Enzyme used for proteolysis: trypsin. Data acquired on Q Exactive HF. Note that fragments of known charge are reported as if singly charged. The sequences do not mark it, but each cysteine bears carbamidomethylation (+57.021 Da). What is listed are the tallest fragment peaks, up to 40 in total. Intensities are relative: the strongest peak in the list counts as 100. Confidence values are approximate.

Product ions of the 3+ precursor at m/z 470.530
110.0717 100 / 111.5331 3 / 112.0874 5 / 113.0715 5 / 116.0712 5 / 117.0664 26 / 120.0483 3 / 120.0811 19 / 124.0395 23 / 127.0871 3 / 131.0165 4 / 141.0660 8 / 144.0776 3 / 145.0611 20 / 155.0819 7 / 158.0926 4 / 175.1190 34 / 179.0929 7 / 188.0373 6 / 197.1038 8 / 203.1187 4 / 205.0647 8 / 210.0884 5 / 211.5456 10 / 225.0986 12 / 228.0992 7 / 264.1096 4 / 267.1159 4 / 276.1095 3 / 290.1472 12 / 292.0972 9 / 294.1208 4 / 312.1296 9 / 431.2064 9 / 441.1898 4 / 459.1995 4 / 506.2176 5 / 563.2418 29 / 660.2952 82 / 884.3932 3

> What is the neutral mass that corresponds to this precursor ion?
1408.568 Da; that is (m/z − 1.00728) times 3.

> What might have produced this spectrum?
SGM(ox)FSSHPGSEDR
Probability correct: 99%

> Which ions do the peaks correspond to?
H immonium = 110.0717, y_6 = 660.2952, y_1 = 175.1190, y_5 = 563.2418, a_2 = 117.0664, b_2 = 145.0611, F immonium = 120.0811, y_2 = 290.1472, internal SH = 225.0986, b_3 = 292.0972, internal SSH = 312.1296, internal GM(ox) = 205.0647, internal SH-CO = 197.1038, b_3-CH4SO = 228.0992, internal PG = 155.0819, y_4 = 506.2176, R-NH3 immonium = 112.0874, internal FSSH = 459.1995, y_1-NH3 = 158.0926, internal SSH-H2O = 294.1208, internal PG-CO = 127.0871, y_8 = 884.3932